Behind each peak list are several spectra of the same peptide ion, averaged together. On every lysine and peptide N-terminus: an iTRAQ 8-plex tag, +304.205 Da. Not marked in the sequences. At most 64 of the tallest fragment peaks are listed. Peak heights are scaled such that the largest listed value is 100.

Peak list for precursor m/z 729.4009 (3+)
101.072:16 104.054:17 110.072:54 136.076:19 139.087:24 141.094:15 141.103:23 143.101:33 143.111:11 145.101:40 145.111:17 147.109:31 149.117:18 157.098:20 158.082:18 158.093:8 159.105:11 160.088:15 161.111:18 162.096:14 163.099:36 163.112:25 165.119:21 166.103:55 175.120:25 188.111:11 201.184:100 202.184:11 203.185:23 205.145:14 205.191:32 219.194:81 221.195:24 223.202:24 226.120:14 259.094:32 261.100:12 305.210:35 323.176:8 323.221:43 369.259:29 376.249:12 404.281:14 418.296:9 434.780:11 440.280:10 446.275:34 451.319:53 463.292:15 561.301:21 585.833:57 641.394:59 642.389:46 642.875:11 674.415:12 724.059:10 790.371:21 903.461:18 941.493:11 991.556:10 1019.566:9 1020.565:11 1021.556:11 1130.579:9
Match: KMGMNIINDDITGR
Estimated probability: 99%
Modifications: only the fixed ones
Chemical formula: C78[13C]14H160N26[15N]2O28S2
Monoisotopic mass: 2185.1809 Da
Explained intensity: 22%
Source protein: Protein/nucleic acid deglycase 1 (hchA, P31658)
Organism: Escherichia coli
Order taken from the database: N8-D9, I11-G13
Assigned peaks: 104.054 [imm M] | 158.093 [y1-17] | 175.120 [y1] | 305.210 [intact tag] | 369.259 [b1(2+)] | 434.780 [b2(2+)] | 446.275 [y4] | 463.292 [b3(2+)] | 561.301 [y5] | 585.833 [b5(2+)] | 642.389 [b6(2+)] | 790.371 [y7] | 903.461 [y8] | 1130.579 [y10]

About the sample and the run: This one is from Escherichia coli. Fragmented by HCD.